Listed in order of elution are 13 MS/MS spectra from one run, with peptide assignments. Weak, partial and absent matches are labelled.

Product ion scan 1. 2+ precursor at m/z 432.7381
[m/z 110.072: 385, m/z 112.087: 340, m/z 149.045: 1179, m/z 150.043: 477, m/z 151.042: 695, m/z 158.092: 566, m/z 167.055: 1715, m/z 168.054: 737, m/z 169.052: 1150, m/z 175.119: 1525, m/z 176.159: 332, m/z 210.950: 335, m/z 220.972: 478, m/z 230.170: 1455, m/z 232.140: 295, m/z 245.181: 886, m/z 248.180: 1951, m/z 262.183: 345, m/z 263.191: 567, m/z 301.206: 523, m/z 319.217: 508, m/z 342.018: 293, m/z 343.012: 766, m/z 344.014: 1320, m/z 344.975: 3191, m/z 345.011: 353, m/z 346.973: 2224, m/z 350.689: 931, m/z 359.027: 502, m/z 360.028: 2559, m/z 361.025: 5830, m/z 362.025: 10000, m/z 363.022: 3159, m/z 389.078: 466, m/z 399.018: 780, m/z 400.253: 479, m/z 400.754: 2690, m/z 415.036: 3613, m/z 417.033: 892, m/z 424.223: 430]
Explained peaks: 175.119 (y(1) +R), 158.092 (y(1)-NH3), 424.223 (precursor-NH3^2), 112.087 (imm(R-NH3))
Proposed sequence: RFSEAVR
Confidence: doubtful, 30%
Lower-ranked matches: none
Observed mass: 863.462 Da

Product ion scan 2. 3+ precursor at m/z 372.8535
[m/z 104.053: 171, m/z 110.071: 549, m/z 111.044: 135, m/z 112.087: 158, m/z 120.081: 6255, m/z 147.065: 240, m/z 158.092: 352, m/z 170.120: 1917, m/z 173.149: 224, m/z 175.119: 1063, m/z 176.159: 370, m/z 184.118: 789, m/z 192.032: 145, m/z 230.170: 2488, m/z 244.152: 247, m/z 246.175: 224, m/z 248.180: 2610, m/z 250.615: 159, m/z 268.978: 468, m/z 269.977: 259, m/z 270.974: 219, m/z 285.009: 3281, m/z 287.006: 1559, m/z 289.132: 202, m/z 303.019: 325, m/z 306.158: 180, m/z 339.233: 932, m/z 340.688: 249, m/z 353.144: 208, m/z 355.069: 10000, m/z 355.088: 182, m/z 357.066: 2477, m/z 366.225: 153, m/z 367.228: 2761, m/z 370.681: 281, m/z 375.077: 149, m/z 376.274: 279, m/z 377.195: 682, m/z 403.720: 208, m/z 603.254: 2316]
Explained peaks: 175.119 (y(1) +R), 306.158 (y(2) +M), 377.195 (y(3) +A), 603.254 (y(5) +ED[Dehydrated]), 367.228 (b(1) +[TMT6plex]-H), 184.118 (b(1)^2), 370.681 (b(4)^2 +FED[Dehydrated]), 158.092 (y(1)-NH3), 289.132 (y(2)-NH3), 339.233 (a(1)), 104.053 (imm(M)), 110.071 (imm(H)), 112.087 (imm(R-NH3)), 120.081 (imm(F)), 230.170 (intact tag)
Proposed sequence: [TMT6plex]-HFED[Dehydrated]AMR
Confidence: tentative, 60%
Lower-ranked matches: [TMT6plex]-HFE[Dehydrated]DAMR (doubtful, 30%)
The fragments leave the site open.
Observed mass: 1115.539 Da

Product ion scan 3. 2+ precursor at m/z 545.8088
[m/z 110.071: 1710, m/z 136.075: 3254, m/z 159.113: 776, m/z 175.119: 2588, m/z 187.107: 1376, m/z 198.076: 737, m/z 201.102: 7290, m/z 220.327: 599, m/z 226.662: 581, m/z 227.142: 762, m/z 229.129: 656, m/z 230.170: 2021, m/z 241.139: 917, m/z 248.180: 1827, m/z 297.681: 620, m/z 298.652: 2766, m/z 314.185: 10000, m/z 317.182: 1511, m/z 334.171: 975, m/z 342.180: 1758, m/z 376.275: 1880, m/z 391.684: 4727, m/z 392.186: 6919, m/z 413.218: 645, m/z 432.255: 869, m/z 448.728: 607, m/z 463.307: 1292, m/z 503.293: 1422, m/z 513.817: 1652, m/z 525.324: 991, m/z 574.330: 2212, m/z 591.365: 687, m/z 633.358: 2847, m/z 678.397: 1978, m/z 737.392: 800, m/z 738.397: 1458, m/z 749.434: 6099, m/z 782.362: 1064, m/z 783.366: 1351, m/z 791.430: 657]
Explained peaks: 376.275 (y(1) +K[TMT6plex]), 633.358 (y(3) +PC[Carbamidomethyl]), 791.430 (y(5) +SA), 187.107 (b(2) +SV), 159.113 (a(2)), 230.170 (intact tag)
Proposed sequence: SVISAPC[Carbamidomethyl]K[TMT6plex]
Confidence: leaning, 70%
Lower-ranked matches: none
Observed mass: 1089.603 Da

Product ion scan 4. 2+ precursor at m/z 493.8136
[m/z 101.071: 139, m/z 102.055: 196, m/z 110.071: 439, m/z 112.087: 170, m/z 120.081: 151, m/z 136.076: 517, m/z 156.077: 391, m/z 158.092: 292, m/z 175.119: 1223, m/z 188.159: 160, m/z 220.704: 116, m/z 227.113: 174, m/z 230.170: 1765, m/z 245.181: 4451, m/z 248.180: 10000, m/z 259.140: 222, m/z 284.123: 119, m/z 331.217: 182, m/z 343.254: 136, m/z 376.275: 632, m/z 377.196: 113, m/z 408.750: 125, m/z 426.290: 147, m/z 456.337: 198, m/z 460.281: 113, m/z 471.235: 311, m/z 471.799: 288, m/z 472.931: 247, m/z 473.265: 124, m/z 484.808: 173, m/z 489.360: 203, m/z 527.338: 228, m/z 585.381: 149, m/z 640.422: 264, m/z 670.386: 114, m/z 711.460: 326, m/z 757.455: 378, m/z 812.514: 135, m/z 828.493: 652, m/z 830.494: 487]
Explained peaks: 175.119 (y(1) +R), 426.290 (b(2) +[TMT6plex]-PV), 527.338 (b(3) +T), 640.422 (b(4) +I), 711.460 (b(5) +A), 812.514 (b(6) +T), 158.092 (y(1)-NH3), 259.140 (y(2)-NH3), 484.808 (precursor-H2O^2), 112.087 (imm(R-NH3)), 230.170 (intact tag)
Proposed sequence: [TMT6plex]-PVTIATR
Confidence: leaning, 80%
Lower-ranked matches: none
Observed mass: 985.613 Da

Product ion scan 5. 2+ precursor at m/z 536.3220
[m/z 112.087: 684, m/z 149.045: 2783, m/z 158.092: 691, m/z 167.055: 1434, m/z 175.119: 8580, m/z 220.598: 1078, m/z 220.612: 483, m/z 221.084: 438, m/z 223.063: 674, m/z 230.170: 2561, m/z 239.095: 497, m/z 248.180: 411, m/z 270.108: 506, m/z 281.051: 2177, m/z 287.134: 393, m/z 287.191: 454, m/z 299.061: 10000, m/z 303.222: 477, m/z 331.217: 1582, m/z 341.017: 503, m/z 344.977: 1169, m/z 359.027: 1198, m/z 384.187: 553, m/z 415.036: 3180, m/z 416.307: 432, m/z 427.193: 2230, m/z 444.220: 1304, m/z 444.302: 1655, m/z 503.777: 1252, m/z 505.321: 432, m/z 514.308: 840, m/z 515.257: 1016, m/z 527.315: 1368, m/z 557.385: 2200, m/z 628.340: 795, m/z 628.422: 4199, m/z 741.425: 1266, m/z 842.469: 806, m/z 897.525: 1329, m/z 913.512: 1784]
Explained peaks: 175.119 (y(1) +R), 444.220 (y(4) +PGD), 515.257 (y(5) +A), 628.340 (y(6) +L), 741.425 (y(7) +L), 331.217 (b(1) +[TMT6plex]-T), 444.302 (b(2) +L), 557.385 (b(3) +L), 628.422 (b(4) +A), 897.525 (b(7) +PGD), 158.092 (y(1)-NH3), 427.193 (y(4)-NH3), 303.222 (a(1)), 416.307 (a(2)), 527.315 (precursor-H2O^2), 270.108 (int. PGD), 112.087 (imm(R-NH3)), 230.170 (intact tag)
Proposed sequence: [TMT6plex]-TLLAPGDR
Confidence: confident, 99%
Lower-ranked matches: none
Calculated monoisotopic mass: 1070.6287 Da | Explained intensity: 50% | Observed mass: 1070.629 Da

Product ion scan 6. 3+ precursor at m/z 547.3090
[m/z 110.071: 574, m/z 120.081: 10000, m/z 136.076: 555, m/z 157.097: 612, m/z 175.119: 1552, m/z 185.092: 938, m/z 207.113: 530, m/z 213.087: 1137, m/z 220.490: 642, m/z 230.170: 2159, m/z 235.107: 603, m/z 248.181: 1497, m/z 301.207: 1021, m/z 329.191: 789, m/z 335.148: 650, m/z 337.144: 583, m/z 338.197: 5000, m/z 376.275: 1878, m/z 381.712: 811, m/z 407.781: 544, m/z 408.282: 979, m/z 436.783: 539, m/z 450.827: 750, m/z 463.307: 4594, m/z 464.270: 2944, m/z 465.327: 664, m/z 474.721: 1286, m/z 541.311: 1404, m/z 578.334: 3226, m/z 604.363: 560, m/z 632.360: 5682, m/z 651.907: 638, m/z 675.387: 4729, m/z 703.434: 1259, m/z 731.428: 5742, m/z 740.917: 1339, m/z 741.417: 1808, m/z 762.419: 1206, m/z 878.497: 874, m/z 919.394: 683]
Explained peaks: 376.275 (y(1) +K[TMT6plex]), 463.307 (y(2) +S), 578.334 (y(3) +D), 675.387 (y(4) +P), 338.197 (y(4)^2), 762.419 (y(5) +S), 381.712 (y(5)^2), 301.207 (b(1) +[TMT6plex]-A), 464.270 (b(2) +Y), 632.360 (b(4) +PA), 731.428 (b(5) +V), 878.497 (b(6) +F), 329.191 (y(4)-H2O^2), 604.363 (a(4)), 703.434 (a(5)), 157.097 (int. SP-CO), 185.092 (int. SP), 207.113 (int. FS-CO), 213.087 (int. PD), 235.107 (int. FS), 120.081 (imm(F)), 136.076 (imm(Y)), 230.170 (intact tag)
Proposed sequence: [TMT6plex]-AYPAVFSPDSK[TMT6plex]
Confidence: confident, 99%
Lower-ranked matches: none
Calculated monoisotopic mass: 1638.9023 Da | Explained intensity: 78% | Observed mass: 1638.905 Da

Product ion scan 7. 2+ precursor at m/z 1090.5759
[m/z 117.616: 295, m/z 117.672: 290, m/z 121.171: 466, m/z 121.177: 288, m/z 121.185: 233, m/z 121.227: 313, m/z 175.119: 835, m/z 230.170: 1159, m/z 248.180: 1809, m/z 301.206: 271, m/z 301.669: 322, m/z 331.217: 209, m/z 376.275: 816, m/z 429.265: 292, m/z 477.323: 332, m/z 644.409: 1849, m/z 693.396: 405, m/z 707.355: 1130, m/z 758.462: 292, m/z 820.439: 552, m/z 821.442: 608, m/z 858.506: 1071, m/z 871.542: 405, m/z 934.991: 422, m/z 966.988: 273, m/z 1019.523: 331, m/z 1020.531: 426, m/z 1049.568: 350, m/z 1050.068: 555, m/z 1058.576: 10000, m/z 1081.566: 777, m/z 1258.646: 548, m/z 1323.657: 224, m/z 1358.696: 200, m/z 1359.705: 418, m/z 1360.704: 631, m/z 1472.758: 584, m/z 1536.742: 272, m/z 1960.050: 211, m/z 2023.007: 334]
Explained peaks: 376.275 (y(1) +K[TMT6plex]), 477.323 (y(2) +T), 693.396 (y(4) +SE), 1019.523 (y(8)), 1358.696 (y(11) +PEL), 301.206 (b(1) +[TMT6plex]-A), 429.265 (b(2) +Q), 707.355 (b(4) +YD), 820.439 (b(5) +L), 230.170 (intact tag), 821.442 (b(5) iso1), 1020.531 (y(8) iso1), 1359.705 (y(11) iso1), 1360.704 (y(11) iso2)
Proposed sequence: [TMT6plex]-AQYDLPELGGPDSETK[TMT6plex] with an M+2 precursor
Confidence: fairly confident, 90%
Lower-ranked matches: none
Calculated monoisotopic mass: 2177.1258 Da | Explained intensity: 25% | Observed mass: 2179.137 Da (M+2 peak)

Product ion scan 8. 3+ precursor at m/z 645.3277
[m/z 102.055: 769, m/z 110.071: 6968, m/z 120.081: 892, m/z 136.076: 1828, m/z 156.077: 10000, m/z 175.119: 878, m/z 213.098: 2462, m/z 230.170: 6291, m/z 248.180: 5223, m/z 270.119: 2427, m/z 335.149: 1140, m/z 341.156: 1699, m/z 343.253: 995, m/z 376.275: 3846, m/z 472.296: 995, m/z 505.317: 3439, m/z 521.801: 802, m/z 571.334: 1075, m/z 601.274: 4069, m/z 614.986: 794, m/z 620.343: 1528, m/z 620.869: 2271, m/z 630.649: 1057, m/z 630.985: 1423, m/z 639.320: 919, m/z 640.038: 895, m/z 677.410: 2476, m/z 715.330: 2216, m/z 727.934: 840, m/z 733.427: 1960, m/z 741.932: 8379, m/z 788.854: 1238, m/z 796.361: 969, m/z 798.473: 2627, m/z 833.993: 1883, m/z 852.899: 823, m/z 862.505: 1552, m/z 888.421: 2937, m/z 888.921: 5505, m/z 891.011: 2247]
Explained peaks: 376.275 (y(1) +K[TMT6plex]), 505.317 (y(2) +E), 620.343 (y(3) +D), 733.427 (y(4) +L), 796.361 (y(11)^2), 343.253 (b(1) +[TMT6plex]-L), 472.296 (b(2) +E), 639.320 (precursor-H2O^3), 102.055 (imm(E)), 230.170 (intact tag)
Proposed sequence: [TMT6plex]-LETMTC[Carbamidomethyl]VDLDEK[TMT6plex] with a sodium ion in place of a proton (+21.982 Da); the site is not settled
Confidence: tentative, 40%
Lower-ranked matches: none
Observed mass: 1932.961 Da

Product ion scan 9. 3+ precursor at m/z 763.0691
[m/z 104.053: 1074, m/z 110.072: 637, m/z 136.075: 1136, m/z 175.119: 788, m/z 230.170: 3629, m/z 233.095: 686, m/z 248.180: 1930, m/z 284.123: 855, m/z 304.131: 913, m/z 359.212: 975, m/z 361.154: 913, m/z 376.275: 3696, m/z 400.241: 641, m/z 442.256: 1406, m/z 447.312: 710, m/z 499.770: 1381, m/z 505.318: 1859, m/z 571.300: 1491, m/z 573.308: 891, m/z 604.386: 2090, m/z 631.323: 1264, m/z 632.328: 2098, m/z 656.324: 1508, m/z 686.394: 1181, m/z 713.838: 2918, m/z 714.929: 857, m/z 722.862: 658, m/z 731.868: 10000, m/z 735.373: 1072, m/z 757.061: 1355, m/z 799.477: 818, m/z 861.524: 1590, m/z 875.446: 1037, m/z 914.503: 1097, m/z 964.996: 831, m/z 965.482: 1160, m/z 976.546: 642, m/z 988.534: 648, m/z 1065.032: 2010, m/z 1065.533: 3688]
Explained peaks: 376.275 (y(1) +K[TMT6plex]), 505.318 (y(2) +E), 604.386 (y(3) +V), 861.524 (y(6) +ASV), 976.546 (y(7) +D), 964.996 (y(16)^2), 359.212 (b(1) +[TMT6plex]-E), 631.323 (b(4) +GSQ), 875.446 (b(6) +ML), 988.534 (b(7) +I), 757.061 (precursor-H2O^3), 104.053 (imm(M)), 230.170 (intact tag)
Proposed sequence: [TMT6plex]-EGSQMLIVSDDASVVEK[TMT6plex] and a sodium ion in place of a proton (+21.982 Da), position not fixed by the fragments
Confidence: fairly confident, 90%
Lower-ranked matches: none
Observed mass: 2286.185 Da

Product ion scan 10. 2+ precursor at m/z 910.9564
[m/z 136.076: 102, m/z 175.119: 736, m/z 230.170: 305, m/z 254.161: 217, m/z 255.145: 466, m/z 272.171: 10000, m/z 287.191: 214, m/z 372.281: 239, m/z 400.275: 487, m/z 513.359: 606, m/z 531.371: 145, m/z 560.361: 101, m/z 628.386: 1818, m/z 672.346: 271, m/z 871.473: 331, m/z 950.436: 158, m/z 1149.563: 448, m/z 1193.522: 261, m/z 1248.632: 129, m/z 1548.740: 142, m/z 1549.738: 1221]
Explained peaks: 175.119 (y(1) +R), 272.171 (y(2) +P), 672.346 (y(5) +VWD), 950.436 (y(7) +YD), 1193.522 (y(10) +GAD), 287.191 (b(1) +[TMT6plex]-G), 400.275 (b(2) +I), 513.359 (b(3) +L), 628.386 (b(4) +N[Deamidated]), 871.473 (b(7) +GAD), 1149.563 (b(9) +YD), 1248.632 (b(10) +V), 1549.738 (b(12) +WD), 254.161 (y(2)-H2O), 255.145 (y(2)-NH3), 372.281 (a(2)), 136.076 (imm(Y)), 230.170 (intact tag)
Proposed sequence: [TMT6plex]-GILN[Deamidated]GADYDVWDPR
Confidence: confident, 99%
Lower-ranked matches: none
Calculated monoisotopic mass: 1819.8944 Da | Explained intensity: 98% | Observed mass: 1819.898 Da

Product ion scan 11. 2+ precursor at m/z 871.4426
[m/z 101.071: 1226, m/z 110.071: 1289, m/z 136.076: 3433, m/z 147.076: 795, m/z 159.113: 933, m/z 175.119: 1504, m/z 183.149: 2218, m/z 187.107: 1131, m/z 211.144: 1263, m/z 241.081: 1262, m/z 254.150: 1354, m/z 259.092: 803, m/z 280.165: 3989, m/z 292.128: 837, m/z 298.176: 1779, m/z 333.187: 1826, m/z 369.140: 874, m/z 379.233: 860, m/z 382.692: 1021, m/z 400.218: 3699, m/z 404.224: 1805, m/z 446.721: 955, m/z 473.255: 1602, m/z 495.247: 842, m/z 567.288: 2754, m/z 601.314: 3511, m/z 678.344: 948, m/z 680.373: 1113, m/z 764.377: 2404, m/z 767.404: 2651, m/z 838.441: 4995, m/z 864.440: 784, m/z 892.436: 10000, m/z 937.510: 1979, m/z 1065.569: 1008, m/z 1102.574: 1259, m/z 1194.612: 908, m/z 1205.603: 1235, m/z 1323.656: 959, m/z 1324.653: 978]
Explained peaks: 147.076 (y(1) +Q), 400.218 (y(4) +PGV), 678.344 (b(3) +[TMT6plex]-FWD), 1205.603 (b(8)), 1324.653 (b(9)-H2O), 101.071 (imm(Q)), 110.071 (imm(H))
Proposed sequence: [TMT6plex]-FWDVALEDHPGVQ
Confidence: tentative, 45%
Lower-ranked matches: none
Observed mass: 1740.871 Da

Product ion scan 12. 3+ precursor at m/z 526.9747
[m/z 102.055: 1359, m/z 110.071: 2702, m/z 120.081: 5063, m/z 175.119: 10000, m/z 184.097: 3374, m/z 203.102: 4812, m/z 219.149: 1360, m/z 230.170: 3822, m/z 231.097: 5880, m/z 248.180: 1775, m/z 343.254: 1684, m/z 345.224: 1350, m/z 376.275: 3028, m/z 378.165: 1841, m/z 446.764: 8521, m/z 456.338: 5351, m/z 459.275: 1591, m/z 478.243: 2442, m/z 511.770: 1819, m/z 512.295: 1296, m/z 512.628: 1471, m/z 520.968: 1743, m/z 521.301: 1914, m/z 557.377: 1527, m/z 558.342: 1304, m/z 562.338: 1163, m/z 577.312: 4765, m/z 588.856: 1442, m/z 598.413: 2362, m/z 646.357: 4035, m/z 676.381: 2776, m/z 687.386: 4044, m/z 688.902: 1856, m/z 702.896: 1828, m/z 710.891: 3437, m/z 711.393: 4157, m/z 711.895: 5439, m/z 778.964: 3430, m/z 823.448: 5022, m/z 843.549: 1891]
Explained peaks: 175.119 (y(1) +R), 345.224 (y(3) +GI), 557.377 (y(5) +VL), 446.764 (y(8)^2 +LAE[Cation:Na]), 459.275 (b(2) +[TMT6plex]-TQ), 558.342 (b(3) +V), 687.386 (b(4) +E), 520.968 (precursor-H2O^3), 521.301 (precursor-NH3^3), 102.055 (imm(E)), 230.170 (intact tag)
Proposed sequence: [TMT6plex]-TQVELAEVLGIR, carrying a sodium ion in place of a proton (+21.982 Da) at an undetermined site
Confidence: fairly confident, 90%
Lower-ranked matches: none
Observed mass: 1577.902 Da

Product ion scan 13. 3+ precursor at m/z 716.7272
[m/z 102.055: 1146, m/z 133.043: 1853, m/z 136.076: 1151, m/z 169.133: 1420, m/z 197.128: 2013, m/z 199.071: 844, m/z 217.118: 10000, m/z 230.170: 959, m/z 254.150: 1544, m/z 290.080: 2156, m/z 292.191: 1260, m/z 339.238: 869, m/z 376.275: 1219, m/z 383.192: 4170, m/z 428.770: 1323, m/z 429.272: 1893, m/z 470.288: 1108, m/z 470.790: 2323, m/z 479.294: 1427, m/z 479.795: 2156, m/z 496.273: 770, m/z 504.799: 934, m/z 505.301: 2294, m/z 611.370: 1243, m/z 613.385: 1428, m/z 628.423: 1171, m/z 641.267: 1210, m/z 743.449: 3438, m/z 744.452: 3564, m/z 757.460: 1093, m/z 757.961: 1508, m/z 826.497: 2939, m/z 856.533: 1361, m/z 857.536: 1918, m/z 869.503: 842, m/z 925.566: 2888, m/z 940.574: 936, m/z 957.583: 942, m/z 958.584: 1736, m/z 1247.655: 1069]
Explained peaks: 217.118 (y(2) +PT), 613.385 (b(4)), 826.497 (b(7) +VGG), 925.566 (b(8) +V), 102.055 (y(1)-H2O), 254.150 (int. GVP), 383.192 (int. GEPV), 641.267 (int. PGNWGE), 230.170 (intact tag)
Proposed sequence: [TMT6plex]-VVANVGGVPGNWGEPVGLPT
Confidence: tentative, 60%
Lower-ranked matches: none
Observed mass: 2147.160 Da

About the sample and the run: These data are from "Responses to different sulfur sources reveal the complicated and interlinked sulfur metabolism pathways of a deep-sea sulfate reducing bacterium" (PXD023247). The sample was prepared from Oceanidesulfovibrio marinus. Enzyme used for proteolysis: trypsin. How were the spectra acquired? On Q Exactive Plus, using HCD.